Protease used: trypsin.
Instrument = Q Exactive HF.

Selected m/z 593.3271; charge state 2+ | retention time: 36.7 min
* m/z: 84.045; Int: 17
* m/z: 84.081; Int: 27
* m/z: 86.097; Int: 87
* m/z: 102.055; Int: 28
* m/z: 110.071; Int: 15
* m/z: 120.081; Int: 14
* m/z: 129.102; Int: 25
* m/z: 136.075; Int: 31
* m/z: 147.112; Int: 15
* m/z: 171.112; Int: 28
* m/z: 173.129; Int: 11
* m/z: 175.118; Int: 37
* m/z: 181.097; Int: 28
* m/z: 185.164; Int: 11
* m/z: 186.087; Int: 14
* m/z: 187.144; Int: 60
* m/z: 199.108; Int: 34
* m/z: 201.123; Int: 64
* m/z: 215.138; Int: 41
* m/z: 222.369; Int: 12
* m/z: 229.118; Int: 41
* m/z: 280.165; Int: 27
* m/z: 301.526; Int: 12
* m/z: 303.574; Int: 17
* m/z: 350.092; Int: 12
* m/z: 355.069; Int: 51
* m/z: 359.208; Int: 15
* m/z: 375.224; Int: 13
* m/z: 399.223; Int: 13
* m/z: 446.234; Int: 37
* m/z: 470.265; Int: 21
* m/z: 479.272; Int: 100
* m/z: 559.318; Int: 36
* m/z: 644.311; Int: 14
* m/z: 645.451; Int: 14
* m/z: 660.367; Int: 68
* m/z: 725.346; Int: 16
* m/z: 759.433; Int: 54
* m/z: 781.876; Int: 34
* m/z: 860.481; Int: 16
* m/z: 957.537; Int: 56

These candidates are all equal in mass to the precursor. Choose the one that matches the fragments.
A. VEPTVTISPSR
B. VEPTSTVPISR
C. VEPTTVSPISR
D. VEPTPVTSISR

The answer is VEPTVTISPSR, option A. The b and y ions that match come to 11 for A, 6 for B, 8 for C and 6 for D.

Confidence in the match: 99%
Annotation: 175.12 y1 +R; 359.21 y3 +PS; 446.23 y4 +S; 559.32 y5 +I; 280.17 y5^2; 660.37 y6 +T; 759.43 y7 +V; 860.48 y8 +T; 957.54 y9 +P; 479.27 y9^2; 229.12 b2 +VE; 470.27 y9-18^2; 201.12 a2; 171.11 int(PT-28); 181.10 int(PT-18); 187.14 int(TI-28); 199.11 int(PT); 215.14 int(TI); 399.22 int(PTVT); 84.05 imm(E-18); 86.10 imm(L/I); 102.06 imm(E)